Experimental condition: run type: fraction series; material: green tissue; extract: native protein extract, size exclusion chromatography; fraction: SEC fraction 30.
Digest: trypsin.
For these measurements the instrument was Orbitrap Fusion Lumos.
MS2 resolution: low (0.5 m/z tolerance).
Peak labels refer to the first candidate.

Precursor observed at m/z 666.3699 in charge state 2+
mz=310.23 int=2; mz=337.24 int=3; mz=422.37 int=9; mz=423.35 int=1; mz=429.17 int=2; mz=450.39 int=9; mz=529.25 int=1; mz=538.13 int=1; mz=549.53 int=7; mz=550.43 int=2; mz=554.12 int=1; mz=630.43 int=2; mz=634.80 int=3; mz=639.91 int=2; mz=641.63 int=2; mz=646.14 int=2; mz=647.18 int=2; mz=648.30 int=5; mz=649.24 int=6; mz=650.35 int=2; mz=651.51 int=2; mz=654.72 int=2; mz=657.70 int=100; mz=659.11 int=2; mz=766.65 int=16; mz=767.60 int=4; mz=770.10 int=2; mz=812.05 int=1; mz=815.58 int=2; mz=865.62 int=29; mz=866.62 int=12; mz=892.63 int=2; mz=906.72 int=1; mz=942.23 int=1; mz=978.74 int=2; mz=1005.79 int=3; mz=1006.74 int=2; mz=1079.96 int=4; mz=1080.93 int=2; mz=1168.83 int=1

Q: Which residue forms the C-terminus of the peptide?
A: K, that is, lysine.

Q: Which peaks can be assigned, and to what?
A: b4-NH3 at 337.24; b5-NH3 at 450.39; b6-NH3 at 549.53; b6-NH3 iso1 at 550.43; y5-NH3 at 648.30; parent-H2O(2+) at 657.70; y6 at 766.65; y6 iso1 at 767.60; y7 at 865.62; y7 iso1 at 866.62; b10-NH3 at 1005.79; b10-NH3 iso1 at 1006.74

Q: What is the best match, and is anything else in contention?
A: QPAGIVTNQLYK
Match confidence: firm, 99%
Close rivals: none in contention